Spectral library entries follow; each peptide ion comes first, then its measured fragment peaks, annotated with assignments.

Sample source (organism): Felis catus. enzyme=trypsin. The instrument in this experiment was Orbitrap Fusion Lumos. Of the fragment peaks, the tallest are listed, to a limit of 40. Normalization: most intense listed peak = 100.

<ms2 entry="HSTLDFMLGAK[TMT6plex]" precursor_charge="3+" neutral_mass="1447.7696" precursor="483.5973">
<peak_list>
<Peak mz="504.335" height="100" ann="y_3"/>
<Peak mz="376.276" height="58" ann="y_1"/>
<Peak mz="701.325" height="36" ann="b_6"/>
<Peak mz="554.256" height="34" ann="b_5"/>
<Peak mz="230.170" height="31" ann="tag ion"/>
<Peak mz="110.071" height="28" ann="immonium H"/>
<Peak mz="120.081" height="27" ann="immonium F"/>
<Peak mz="617.419" height="24" ann="y_4"/>
<Peak mz="832.365" height="20" ann="b_7"/>
<Peak mz="447.314" height="19" ann="y_2"/>
<Peak mz="104.053" height="18" ann="immonium M"/>
<Peak mz="683.316" height="14" ann="b_6-H2O"/>
<Peak mz="673.329" height="12" ann="a_6"/>
<Peak mz="473.328" height="12"/>
<Peak mz="340.700" height="11"/>
<Peak mz="225.098" height="10" ann="b_2"/>
<Peak mz="386.260" height="10"/>
<Peak mz="175.119" height="9"/>
<Peak mz="455.319" height="9"/>
<Peak mz="561.769" height="8"/>
<Peak mz="383.243" height="8"/>
<Peak mz="985.574" height="8"/>
<Peak mz="572.335" height="8"/>
<Peak mz="439.326" height="8"/>
<Peak mz="1222.462" height="8"/>
<Peak mz="528.879" height="8"/>
<Peak mz="207.087" height="8" ann="b_2-H2O"/>
<Peak mz="1071.062" height="7"/>
<Peak mz="136.076" height="7"/>
<Peak mz="779.416" height="7"/>
<Peak mz="1385.890" height="7"/>
<Peak mz="197.128" height="7"/>
<Peak mz="343.255" height="7"/>
<Peak mz="381.859" height="7"/>
<Peak mz="355.766" height="6"/>
<Peak mz="363.420" height="6"/>
<Peak mz="403.489" height="6"/>
<Peak mz="598.979" height="6"/>
<Peak mz="583.414" height="6"/>
<Peak mz="294.201" height="6"/>
</peak_list>
</ms2>
How sure: high

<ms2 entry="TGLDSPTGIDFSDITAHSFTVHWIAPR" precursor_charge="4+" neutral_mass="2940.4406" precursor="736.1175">
<peak_list>
<Peak mz="1213.647" height="100" ann="y_10"/>
<Peak mz="1050.518" height="69" ann="y_18^2"/>
<Peak mz="642.373" height="67" ann="y_5"/>
<Peak mz="110.071" height="54" ann="immonium H"/>
<Peak mz="779.431" height="53" ann="y_6"/>
<Peak mz="1350.703" height="50" ann="y_11"/>
<Peak mz="1126.611" height="48" ann="y_9"/>
<Peak mz="1135.572" height="44" ann="y_20^2"/>
<Peak mz="456.293" height="40" ann="y_4"/>
<Peak mz="343.209" height="39" ann="y_3"/>
<Peak mz="171.113" height="34" ann="int(GL)"/>
<Peak mz="979.547" height="34" ann="y_8"/>
<Peak mz="675.857" height="33" ann="y_11^2"/>
<Peak mz="993.003" height="33" ann="y_17^2"/>
<Peak mz="1522.790" height="32" ann="y_13"/>
<Peak mz="1186.097" height="29" ann="y_21^2"/>
<Peak mz="919.472" height="29" ann="y_16^2"/>
<Peak mz="120.081" height="29" ann="immonium F"/>
<Peak mz="818.442" height="29" ann="y_14^2"/>
<Peak mz="159.076" height="27" ann="b_2"/>
<Peak mz="761.899" height="26" ann="y_13^2"/>
<Peak mz="256.129" height="25" ann="int(PTG)"/>
<Peak mz="387.187" height="25" ann="b_4"/>
<Peak mz="1421.746" height="23" ann="y_12"/>
<Peak mz="143.118" height="22" ann="int(GL-CO)"/>
<Peak mz="286.140" height="22" ann="int(GLD)"/>
<Peak mz="666.854" height="19" ann="y_11-H2O^2"/>
<Peak mz="199.108" height="17" ann="int(PT)"/>
<Peak mz="235.108" height="17" ann="int(FS)"/>
<Peak mz="878.499" height="16" ann="y_7"/>
<Peak mz="203.066" height="15" ann="int(DS)"/>
<Peak mz="272.172" height="15" ann="y_2"/>
<Peak mz="607.328" height="15" ann="y_10^2"/>
<Peak mz="341.218" height="15"/>
<Peak mz="474.220" height="14" ann="b_5"/>
<Peak mz="230.170" height="14"/>
<Peak mz="390.219" height="13" ann="y_6^2"/>
<Peak mz="823.416" height="13" ann="y_22^3"/>
<Peak mz="229.118" height="13" ann="int(LD)"/>
<Peak mz="175.119" height="12" ann="y_1"/>
</peak_list>
</ms2>
How sure: high

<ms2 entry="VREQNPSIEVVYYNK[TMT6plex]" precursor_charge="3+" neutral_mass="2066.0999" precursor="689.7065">
<peak_list>
<Peak mz="654.361" height="100"/>
<Peak mz="148.243" height="49"/>
<Peak mz="432.761" height="47"/>
<Peak mz="500.296" height="38"/>
<Peak mz="230.170" height="35" ann="tag ion"/>
<Peak mz="555.408" height="34"/>
<Peak mz="148.251" height="28"/>
<Peak mz="1053.534" height="26" ann="b_9"/>
<Peak mz="653.383" height="25" ann="y_3"/>
<Peak mz="136.075" height="23" ann="immonium Y"/>
<Peak mz="376.276" height="23" ann="y_1"/>
<Peak mz="148.224" height="22"/>
<Peak mz="651.821" height="20"/>
<Peak mz="901.978" height="19"/>
<Peak mz="580.312" height="19"/>
<Peak mz="816.442" height="18" ann="y_4"/>
<Peak mz="456.338" height="17"/>
<Peak mz="490.318" height="16" ann="y_2"/>
<Peak mz="653.691" height="15"/>
<Peak mz="404.250" height="15"/>
<Peak mz="514.292" height="14"/>
<Peak mz="148.216" height="14"/>
<Peak mz="627.322" height="14" ann="b_5"/>
<Peak mz="692.468" height="13"/>
<Peak mz="110.071" height="13"/>
<Peak mz="148.259" height="13"/>
<Peak mz="903.979" height="13"/>
<Peak mz="548.804" height="12"/>
<Peak mz="807.494" height="12"/>
<Peak mz="811.413" height="12" ann="b_7"/>
<Peak mz="664.873" height="12"/>
<Peak mz="351.097" height="11"/>
<Peak mz="148.269" height="11"/>
<Peak mz="1152.598" height="11" ann="b_10"/>
<Peak mz="478.603" height="11"/>
<Peak mz="665.124" height="10"/>
<Peak mz="738.437" height="9"/>
<Peak mz="148.276" height="9"/>
<Peak mz="658.406" height="9"/>
<Peak mz="1748.627" height="9"/>
</peak_list>
</ms2>
How sure: high

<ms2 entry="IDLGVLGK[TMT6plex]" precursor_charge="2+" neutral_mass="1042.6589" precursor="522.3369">
<peak_list>
<Peak mz="546.381" height="100" ann="y_3"/>
<Peak mz="433.297" height="78" ann="y_2"/>
<Peak mz="702.471" height="38" ann="y_5"/>
<Peak mz="376.276" height="23" ann="y_1"/>
<Peak mz="110.071" height="22"/>
<Peak mz="286.139" height="21" ann="int(DLG)"/>
<Peak mz="230.170" height="18" ann="tag ion"/>
<Peak mz="654.389" height="16"/>
<Peak mz="229.118" height="16" ann="b_2"/>
<Peak mz="385.208" height="13" ann="int(DLGV)"/>
<Peak mz="645.449" height="12" ann="y_4"/>
<Peak mz="393.233" height="11"/>
<Peak mz="120.081" height="11"/>
<Peak mz="178.238" height="10"/>
<Peak mz="489.359" height="9"/>
<Peak mz="270.181" height="8" ann="int(LGV)"/>
<Peak mz="136.075" height="8"/>
<Peak mz="399.222" height="7" ann="b_4"/>
<Peak mz="201.123" height="7" ann="a_2"/>
<Peak mz="357.213" height="7"/>
<Peak mz="470.296" height="7" ann="a_5"/>
<Peak mz="498.293" height="7" ann="b_5"/>
<Peak mz="507.321" height="7"/>
<Peak mz="653.383" height="6"/>
<Peak mz="506.316" height="5"/>
<Peak mz="494.281" height="5"/>
<Peak mz="300.061" height="5"/>
<Peak mz="815.551" height="5" ann="y_6"/>
<Peak mz="513.280" height="5"/>
<Peak mz="883.368" height="4"/>
<Peak mz="986.390" height="4"/>
<Peak mz="574.340" height="4"/>
<Peak mz="367.197" height="4"/>
<Peak mz="360.895" height="4"/>
<Peak mz="886.558" height="4"/>
<Peak mz="183.112" height="4"/>
<Peak mz="359.212" height="4"/>
<Peak mz="342.201" height="4" ann="b_3"/>
<Peak mz="175.118" height="4"/>
<Peak mz="376.841" height="4"/>
</peak_list>
</ms2>
How sure: high